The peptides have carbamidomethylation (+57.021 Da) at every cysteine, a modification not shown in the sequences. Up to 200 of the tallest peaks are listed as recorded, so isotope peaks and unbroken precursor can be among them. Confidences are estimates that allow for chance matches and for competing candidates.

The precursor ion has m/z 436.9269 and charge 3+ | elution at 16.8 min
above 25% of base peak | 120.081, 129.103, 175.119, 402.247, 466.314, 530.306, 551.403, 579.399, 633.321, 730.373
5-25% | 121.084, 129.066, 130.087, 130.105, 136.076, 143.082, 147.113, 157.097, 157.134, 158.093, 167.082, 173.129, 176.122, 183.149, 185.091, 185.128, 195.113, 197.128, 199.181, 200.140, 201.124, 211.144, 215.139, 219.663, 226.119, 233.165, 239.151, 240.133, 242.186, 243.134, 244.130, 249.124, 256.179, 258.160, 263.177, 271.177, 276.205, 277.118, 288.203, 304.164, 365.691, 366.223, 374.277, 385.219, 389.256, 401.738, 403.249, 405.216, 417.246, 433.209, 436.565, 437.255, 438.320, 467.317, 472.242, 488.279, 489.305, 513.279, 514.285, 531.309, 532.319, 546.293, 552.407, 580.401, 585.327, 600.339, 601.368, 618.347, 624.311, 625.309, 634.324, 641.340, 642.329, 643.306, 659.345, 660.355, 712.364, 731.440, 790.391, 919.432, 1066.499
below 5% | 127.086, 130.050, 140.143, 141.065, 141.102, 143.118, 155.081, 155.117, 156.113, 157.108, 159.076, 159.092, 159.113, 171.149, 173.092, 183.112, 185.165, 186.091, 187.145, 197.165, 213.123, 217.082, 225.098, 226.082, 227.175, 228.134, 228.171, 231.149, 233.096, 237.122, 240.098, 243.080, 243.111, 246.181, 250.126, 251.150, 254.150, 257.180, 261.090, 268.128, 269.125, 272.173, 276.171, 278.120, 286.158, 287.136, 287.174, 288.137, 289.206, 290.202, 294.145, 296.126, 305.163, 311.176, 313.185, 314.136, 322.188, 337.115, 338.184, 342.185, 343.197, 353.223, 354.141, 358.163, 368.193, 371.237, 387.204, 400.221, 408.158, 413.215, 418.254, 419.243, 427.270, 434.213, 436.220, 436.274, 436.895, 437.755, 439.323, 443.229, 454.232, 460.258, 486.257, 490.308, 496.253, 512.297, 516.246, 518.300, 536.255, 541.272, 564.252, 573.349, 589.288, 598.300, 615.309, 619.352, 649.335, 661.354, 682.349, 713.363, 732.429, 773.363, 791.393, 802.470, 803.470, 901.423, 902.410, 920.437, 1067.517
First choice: VRPLLPSELER, very high, 99%
PTMs: none; Precursor mass error: +2.1 ppm; Bonds covered: 8 of 10; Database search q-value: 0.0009; Protein: Kinesin-like protein KIF20A (KIF20A, O95235); Location: 71-81; Species: Homo sapiens; Precursor neutral mass: 1307.759 Da; Order not fixed by the main ion series: V1-R2, P3-L4
Fragment ions: 175.119 is y1 | 304.164 is y2 | 417.246 is y3 | 546.293 is y4 | 633.321 is y5 | 730.373 is y6 | 365.691 is y6++ | 256.179 is b2 | 466.314 is b4 | 579.399 is b5 | 290.202 is b5++ | 157.108 is y1-H2O | 158.093 is y1-NH3 | 287.136 is y2-NH3 | 400.221 is y3-NH3 | 615.309 is y5-H2O | 712.364 is y6-H2O | 518.300 is y9-H2O++ | 239.151 is b2-NH3 | 120.081 is b2-NH3++ | 438.320 is a4 | 551.403 is a5 | 296.126 is internal PSE-H2O | 314.136 is internal PSE | 176.122 is y1 13C | 257.180 is b2 13C | 418.254 is y3 13C | 439.323 is a4 13C | 467.317 is b4 13C | 552.407 is a5 13C | 580.401 is b5 13C | 634.324 is y5 13C | 713.363 is y6-H2O 13C
Probably co-isolated: IKFEMEQNLR/3 at m/z 436.56, with 242.186 is b2 | 288.203 is y2 | 389.256 is b3 | 402.247 is y3 | 530.306 is y4 | 649.335 is b5 | 659.345 is y5 | 790.391 is y6 | 919.432 is y7 | 1066.499 is y8

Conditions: Source species: Homo sapiens. The sample: strain: Panc-1; material: pancreatic ductal adenocarcinoma cells; treatment: pull-down with bait Flag-PAI-1; extract: anti-Flag immunoprecipitate. Enzyme used for proteolysis: trypsin. MS/MS on Q Exactive Plus, fragmentation by HCD.